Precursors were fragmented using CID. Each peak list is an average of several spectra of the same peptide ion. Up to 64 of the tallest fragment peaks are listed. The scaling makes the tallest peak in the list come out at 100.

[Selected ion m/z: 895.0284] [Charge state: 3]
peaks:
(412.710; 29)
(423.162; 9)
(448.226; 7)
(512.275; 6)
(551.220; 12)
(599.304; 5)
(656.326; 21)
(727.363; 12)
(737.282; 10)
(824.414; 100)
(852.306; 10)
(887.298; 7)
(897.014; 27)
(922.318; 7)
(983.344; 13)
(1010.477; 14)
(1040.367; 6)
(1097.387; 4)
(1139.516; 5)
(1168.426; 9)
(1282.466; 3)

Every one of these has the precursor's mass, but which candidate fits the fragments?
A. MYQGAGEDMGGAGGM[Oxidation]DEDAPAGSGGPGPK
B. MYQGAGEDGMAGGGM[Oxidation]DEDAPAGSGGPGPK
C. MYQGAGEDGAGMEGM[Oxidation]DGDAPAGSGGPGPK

Final answer: A, MYQGAGEDMGGAGGM[Oxidation]DEDAPAGSGGPGPK.

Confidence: near certain
Assignments: 512.275: y6; 599.304: y7; 656.326: y8; 727.363: y9; 824.414: y10; 412.710: y10++; 448.226: y11++; 1010.477: y12; 1139.516: y13; 423.162: b3; 551.220: b5; 737.282: b7; 852.306: b8; 983.344: b9; 1040.367: b10; 1097.387: b11; 1168.426: b12; 1282.466: b14